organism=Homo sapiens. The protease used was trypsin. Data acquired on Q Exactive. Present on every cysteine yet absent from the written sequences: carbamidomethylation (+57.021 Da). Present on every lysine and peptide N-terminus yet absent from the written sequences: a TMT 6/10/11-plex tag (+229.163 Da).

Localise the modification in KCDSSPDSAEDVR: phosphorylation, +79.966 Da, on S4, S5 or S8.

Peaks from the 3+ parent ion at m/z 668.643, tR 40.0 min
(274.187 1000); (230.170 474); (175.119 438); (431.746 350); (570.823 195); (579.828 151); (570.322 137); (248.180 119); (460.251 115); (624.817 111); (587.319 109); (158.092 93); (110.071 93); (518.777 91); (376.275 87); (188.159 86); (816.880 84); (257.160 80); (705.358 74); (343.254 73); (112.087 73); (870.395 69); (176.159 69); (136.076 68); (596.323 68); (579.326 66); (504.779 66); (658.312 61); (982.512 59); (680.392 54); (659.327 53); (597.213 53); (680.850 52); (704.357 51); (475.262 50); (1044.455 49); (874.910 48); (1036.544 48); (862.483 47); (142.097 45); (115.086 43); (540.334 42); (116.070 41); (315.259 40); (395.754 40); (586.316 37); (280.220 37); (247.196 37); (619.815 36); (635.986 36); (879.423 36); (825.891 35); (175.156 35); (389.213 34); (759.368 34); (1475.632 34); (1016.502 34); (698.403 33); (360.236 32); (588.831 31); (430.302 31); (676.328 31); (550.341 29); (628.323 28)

The fragment evidence, b5++ at 518.777, b7++ at 624.817 and b5+ at 1036.544, agrees with S8 but not with S5. b4++ at 475.262, b5++ at 518.777 and b7++ at 624.817 will fit S8 but will not fit S4. Position of the modification: S8. Written out: KCDSSPDS(ph)AEDVR.

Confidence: high
Ions assigned: 274.187 -> y2+; 230.170 -> cleaved tag; 175.119 -> y1+; 431.746 -> b3++; 624.817 -> b7++; 158.092 -> y1-NH3+; 518.777 -> b5++; 816.880 -> b11-H3PO4++; 257.160 -> y2-NH3+; 112.087 -> Imm-R-NH3; 870.395 -> y8-H3PO4+; 658.312 -> y6-H3PO4+; 659.327 -> b8-H3PO4++; 475.262 -> b4++; 1044.455 -> y10-H3PO4+; 1036.544 -> b5+; 862.483 -> b3+; 635.986 -> p-H3PO4+++; 389.213 -> y3+; 759.368 -> b10-H3PO4++